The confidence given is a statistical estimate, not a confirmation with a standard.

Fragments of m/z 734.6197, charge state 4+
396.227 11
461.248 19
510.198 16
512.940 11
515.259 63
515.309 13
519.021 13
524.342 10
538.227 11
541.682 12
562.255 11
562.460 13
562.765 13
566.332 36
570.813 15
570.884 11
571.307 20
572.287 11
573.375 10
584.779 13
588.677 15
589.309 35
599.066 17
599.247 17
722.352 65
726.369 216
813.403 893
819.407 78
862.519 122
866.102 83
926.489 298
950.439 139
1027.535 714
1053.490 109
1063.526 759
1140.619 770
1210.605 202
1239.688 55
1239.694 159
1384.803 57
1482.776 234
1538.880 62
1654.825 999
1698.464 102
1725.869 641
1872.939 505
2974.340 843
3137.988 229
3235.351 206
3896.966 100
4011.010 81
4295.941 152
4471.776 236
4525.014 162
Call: GGNIVGEHDALFAGDNEVLTISHQAQSR
Confidence: 0.90
PTMs: none | Elemental formula: C124H195N39O44 | Calculated monoisotopic mass: 2934.4220 Da | Precursor error: +9.4 ppm | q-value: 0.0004 | Source protein: 4-hydroxy-tetrahydrodipicolinate reductase (dapB1, Q17ZX1) | Taxon: Clostridioides difficile | Measured neutral mass: 2934.450 Da | Order not fixed by the main ion series: G1-A10, G14-D15, N16-E17, A25-R28
Fragment matches: [(461.248, "y4"), (589.309, "y5"), (726.369, "y6"), (813.403, "y7"), (926.489, "y8"), (1027.535, "y9"), (1140.619, "y10"), (570.813, "y10(2+)"), (1239.688, "y11"), (1482.776, "y13"), (1654.825, "y15"), (1725.869, "y16"), (1872.939, "y17"), (950.439, "b10"), (1063.526, "b11"), (572.287, "y5-NH3"), (819.407, "y15-NH3(2+)")]

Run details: The sample under study is from Clostridioides difficile 630. The sample: strain: 630; method: 15N metabolic labelling; ZIC-HILIC fractionation; nanoLC FT-ICR MS/MS. Enzymatic digestion was performed using trypsin.